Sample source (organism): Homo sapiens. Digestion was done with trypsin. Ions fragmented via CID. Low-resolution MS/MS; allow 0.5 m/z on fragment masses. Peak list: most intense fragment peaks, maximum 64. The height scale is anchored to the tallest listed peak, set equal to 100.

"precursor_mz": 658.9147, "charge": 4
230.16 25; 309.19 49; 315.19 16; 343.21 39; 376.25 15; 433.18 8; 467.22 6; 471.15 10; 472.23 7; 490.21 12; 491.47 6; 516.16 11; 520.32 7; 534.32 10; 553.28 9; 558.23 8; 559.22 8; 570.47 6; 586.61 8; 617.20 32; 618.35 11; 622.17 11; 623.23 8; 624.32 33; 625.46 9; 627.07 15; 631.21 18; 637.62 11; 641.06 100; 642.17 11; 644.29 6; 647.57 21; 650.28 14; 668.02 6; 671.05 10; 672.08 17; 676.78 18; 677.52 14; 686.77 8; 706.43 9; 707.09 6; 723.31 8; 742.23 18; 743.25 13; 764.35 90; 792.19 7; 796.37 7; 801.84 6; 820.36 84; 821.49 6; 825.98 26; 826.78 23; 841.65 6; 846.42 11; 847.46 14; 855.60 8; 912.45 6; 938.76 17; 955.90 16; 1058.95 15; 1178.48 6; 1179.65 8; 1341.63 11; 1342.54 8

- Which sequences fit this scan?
  (tmt)-LPLAVSLK(tmt)PPFLRPELLDR
Probability: 0.99

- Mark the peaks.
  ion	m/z
a1	315.19
b1	343.21
y4	516.16
b3	553.28
b4	624.32
b4 isotope	625.46
b13^3	631.21
y14^3	637.62
b8^2	641.06
y11-H2O^2	668.02
y11^2	676.78
b15^3 or b5-NH3	706.43
b5	723.31
y6	742.23
y18^3	764.35
b18^3	820.36
y12-H2O^2	846.42
y12^2	855.60
y13^2	912.45
y14^2	955.90
b15^2	1058.95

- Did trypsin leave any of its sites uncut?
  Missed sites: 0.